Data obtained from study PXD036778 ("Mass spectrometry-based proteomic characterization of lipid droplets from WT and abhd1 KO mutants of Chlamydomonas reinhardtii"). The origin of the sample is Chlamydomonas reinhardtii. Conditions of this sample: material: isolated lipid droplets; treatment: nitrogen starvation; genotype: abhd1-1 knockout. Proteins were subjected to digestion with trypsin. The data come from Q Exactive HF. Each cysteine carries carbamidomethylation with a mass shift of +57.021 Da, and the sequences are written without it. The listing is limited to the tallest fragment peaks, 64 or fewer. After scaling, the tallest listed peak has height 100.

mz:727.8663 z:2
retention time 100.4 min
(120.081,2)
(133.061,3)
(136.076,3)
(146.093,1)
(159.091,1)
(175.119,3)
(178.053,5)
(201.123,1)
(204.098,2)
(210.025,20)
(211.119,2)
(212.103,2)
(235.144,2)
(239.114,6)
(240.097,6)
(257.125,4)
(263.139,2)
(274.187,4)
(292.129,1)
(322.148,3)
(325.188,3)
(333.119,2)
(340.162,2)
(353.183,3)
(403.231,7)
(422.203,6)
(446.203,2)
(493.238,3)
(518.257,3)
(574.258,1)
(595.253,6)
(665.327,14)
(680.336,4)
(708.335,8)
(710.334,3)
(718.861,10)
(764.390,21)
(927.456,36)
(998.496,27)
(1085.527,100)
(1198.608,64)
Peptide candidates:
* QQISAYVFDEVR, confident
Error: -1.4 ppm
Protein's organism: Chlamydomonas reinhardtii
Neutral mass: 1453.718 Da
Residues whose order the peaks leave open: none
Identified fragments: 120.081 imm(F), 136.076 imm(Y), 175.119 y1, 201.123 internal IS, 235.144 internal YV-CO, 239.114 b2-H2O, 240.097 b2-NH3, 257.125 b2, 263.139 internal YV, 274.187 y2, 353.183 b3-NH3, 403.231 y3, 518.257 y4, 665.327 y5, 718.861 prec-H2O²⁺, 764.390 y6, 927.456 y7, 998.496 y8, 1085.527 y9, 1198.608 y10